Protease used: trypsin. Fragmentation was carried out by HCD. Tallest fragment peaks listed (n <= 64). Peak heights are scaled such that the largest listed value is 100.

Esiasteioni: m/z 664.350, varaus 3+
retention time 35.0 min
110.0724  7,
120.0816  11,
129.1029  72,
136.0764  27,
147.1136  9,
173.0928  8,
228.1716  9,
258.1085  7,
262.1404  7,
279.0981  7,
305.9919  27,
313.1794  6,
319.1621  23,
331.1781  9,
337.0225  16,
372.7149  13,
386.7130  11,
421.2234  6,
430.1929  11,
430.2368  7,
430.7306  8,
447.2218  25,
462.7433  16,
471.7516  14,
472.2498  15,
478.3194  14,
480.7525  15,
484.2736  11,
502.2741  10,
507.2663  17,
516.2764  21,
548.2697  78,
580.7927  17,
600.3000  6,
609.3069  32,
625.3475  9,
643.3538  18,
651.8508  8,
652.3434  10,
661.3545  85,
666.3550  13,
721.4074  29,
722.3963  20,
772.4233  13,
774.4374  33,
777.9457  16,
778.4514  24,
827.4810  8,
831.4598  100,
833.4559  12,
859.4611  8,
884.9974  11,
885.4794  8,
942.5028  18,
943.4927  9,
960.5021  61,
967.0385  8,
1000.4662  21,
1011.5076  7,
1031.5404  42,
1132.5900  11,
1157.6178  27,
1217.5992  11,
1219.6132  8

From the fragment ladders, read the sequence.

The precursor's neutral mass is 1990.028 Da, given m/z 664.350 and charge 3+.

The y series is read from the C-terminus and starts from water plus a proton (19.018):
y1 147.1136: +128.0958 = K
y2 262.1404: +115.0268 = D
y3 319.1621: +57.0217 = G
y4 447.2218: +128.0597 = Q
y5 548.2697: +101.0479 = T
y6 661.3545: +113.0848 = L/I
y7 774.4374: +113.0829 = L/I
y8 831.4598: +57.0224 = G
y(n) 1132.5900: +301.1302 = residues left unassigned
y(n) 1219.6132: +87.0232 = S
MH+ exceeds the last y ion by 771.42, corresponding to residues left unassigned

The b series is read from the N-terminus and starts from a proton (1.007):
b2 228.1716: +227.1643 = a mass that would fit K + V
b4 478.3194: +250.1478 = a mass that would fit H + L/I
b5 625.3475: +147.0281 = M(+15.99)
b6 772.4233: +147.0758 = F
b7 859.4611: +87.0378 = S
b8 960.5021: +101.0410 = T
b9 1031.5404: +71.0383 = A
b11 1217.5992: +186.0588 = a mass that would fit A + D, or E + G

b 1031.5404 plus y 831.4598 differs from the neutral mass plus two protons by 129.04 = E

Sequence with mass gaps: [gap 227.1643][gap 250.1478]M[Oxidation]FSTAEGLLTQGDK. Mass does not tell L from I, so L stands for either.

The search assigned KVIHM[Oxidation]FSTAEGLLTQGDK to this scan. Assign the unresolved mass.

227.1643 Da is KV, whose residues add up to 227.163.
250.1478 Da is IH, whose residues add up to 250.143.
Peptide mass: 1990.019 Da (calculated).

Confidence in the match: 99%
Fragment assignments: 147.1136 -> y1, 262.1404 -> y2, 319.1621 -> y3, 447.2218 -> y4, 548.2697 -> y5, 661.3545 -> y6, 331.1781 -> y6^2, 774.4374 -> y7, 831.4598 -> y8, 1132.5900 -> y11, 1219.6132 -> y12, 228.1716 -> b2, 478.3194 -> b4, 625.3475 -> b5, 313.1794 -> b5^2, 772.4233 -> b6, 386.7130 -> b6^2, 859.4611 -> b7, 430.2368 -> b7^2, 960.5021 -> b8, 480.7525 -> b8^2, 1031.5404 -> b9, 516.2764 -> b9^2, 580.7927 -> b10^2, 1217.5992 -> b11, 609.3069 -> b11^2, 722.3963 -> b13^2, 129.1029 -> y1-H2O, 430.1929 -> y4-NH3, 643.3538 -> y6-H2O, 421.2234 -> b7-H2O^2, 942.5028 -> b8-H2O, 471.7516 -> b8-H2O^2, 507.2663 -> b9-H2O^2, 600.3000 -> b11-H2O^2, 173.0928 -> internal-TA, 258.1085 -> internal-AEG, 110.0724 -> Imm-H, 120.0816 -> Imm-F, 472.2498 -> b8-H2O^2 iso1